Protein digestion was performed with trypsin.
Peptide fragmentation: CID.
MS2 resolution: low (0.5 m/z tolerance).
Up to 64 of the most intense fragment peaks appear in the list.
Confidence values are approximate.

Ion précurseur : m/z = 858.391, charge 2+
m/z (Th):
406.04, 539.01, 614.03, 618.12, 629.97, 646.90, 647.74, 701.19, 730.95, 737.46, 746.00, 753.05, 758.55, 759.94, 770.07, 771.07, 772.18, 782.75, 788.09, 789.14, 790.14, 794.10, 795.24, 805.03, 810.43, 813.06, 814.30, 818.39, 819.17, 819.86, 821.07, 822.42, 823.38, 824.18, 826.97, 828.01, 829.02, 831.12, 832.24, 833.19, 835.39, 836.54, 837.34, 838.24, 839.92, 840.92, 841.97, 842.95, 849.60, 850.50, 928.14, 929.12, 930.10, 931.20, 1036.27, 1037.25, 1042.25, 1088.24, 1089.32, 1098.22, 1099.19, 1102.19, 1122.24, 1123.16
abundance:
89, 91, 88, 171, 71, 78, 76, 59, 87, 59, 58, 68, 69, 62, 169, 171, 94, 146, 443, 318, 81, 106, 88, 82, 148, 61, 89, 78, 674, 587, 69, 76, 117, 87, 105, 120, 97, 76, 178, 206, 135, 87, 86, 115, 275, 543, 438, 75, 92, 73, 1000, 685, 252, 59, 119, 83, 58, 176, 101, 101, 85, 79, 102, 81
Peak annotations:
- 539.01: y5
- 831.12: y7 +YE
- 928.14: y8 +P
- 1098.22: y10 +GI
- 618.12: b5
- 788.09: b7 +GI
- 813.06: y7-H2O
- 770.07: b7-H2O
- 771.07: b7-NH3
- 772.18: b7-NH3 iso1
- 929.12: y8 iso1
- 1099.19: y10 iso1
Peptide matches:
- LC[Carbamidomethyl]ESQGIPYEYGSGR, uncertain, 50%
Observed mass: 1714.767 Da